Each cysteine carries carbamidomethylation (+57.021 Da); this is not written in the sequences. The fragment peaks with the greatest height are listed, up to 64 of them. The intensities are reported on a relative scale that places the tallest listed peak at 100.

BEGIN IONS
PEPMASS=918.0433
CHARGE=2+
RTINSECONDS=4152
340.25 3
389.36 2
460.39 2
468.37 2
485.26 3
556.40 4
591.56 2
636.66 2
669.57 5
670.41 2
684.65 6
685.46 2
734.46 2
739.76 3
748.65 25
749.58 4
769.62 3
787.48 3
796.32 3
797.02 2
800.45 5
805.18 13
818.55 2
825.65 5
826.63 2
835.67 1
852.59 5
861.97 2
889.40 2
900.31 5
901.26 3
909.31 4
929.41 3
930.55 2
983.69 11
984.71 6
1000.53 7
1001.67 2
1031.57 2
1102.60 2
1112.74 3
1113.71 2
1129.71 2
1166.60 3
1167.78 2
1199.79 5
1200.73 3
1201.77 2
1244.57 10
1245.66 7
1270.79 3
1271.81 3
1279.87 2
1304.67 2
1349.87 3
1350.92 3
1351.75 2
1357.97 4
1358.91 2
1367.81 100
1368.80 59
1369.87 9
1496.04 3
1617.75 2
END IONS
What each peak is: 485.26 = y5; 556.40 = y6; 669.57 = y7; 825.65 = y9; 983.69 = y11; 1112.74 = y12; 1199.79 = y13; 1270.79 = y14; 1367.81 = y15; 684.65 = y15^2; 1496.04 = y16; 748.65 = y16^2; 805.18 = y17^2; 340.25 = b3; 852.59 = b8; 1279.87 = b13; 1350.92 = b14; 1349.87 = y15-18; 835.67 = b8-17; 909.31 = precursor-18^2; 670.41 = y7 isotope; 826.63 = y9 isotope; 984.71 = y11 isotope; 1113.71 = y12 isotope; 1200.73 = y13 isotope; 1271.81 = y14 isotope; 1351.75 = b14 isotope; 1368.80 = y15 isotope
Peptide matches:
1. ILLKPASEGTGVIAGGPVR: 99%
PTMs: none | Chemical formula: C82H143N23O24 | Theoretical neutral mass: 1834.0676 Da | Mass error: +2.4 ppm | Matched intensity: 72% | Cleavages seen: 11 of 18 | Observed mass: 1834.072 Da

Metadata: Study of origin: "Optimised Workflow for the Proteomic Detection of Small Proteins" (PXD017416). Biological source: Bacillus subtilis subsp. subtilis str. 168. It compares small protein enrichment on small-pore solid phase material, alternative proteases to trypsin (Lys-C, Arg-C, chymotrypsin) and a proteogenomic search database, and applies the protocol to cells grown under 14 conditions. Experimental condition: strain: 168 trp+; material: cells; extract: trypsin digest; method: LTQ Orbitrap Elite, CID. Peptides were generated by digestion with trypsin. These are CID spectra. MS2 resolution: low (0.5 m/z tolerance).